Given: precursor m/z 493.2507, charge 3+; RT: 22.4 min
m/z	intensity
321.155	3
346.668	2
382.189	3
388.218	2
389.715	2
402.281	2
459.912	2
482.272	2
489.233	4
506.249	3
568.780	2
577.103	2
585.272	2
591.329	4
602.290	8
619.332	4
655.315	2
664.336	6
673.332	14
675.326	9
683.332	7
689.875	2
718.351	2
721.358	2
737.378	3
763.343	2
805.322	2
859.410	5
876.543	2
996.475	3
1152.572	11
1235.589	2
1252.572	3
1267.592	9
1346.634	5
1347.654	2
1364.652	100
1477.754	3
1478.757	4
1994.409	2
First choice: IPDRHWATYYR (very high, 99%)
Mass error: +2.7 ppm | Bond coverage: 7 of 10 | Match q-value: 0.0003 | Species: Flavobacterium johnsoniae | Precursor neutral mass: 1476.730 Da | Residues the ladder does not order: T8-R11
What each peak is:
321.155,y2-17
482.272,b4
506.249,internal PDRH
585.272,y4-17
602.290,y4
619.332,b5
655.315,y5-18
673.332,y5
859.410,y6
996.475,y7
1152.572,y8
1267.592,y9
1346.634,y10-18
1364.652,y10

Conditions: This sample is of Flavobacterium johnsoniae origin. Proteolysis: trypsin. The spectra were recorded on timsTOF Pro.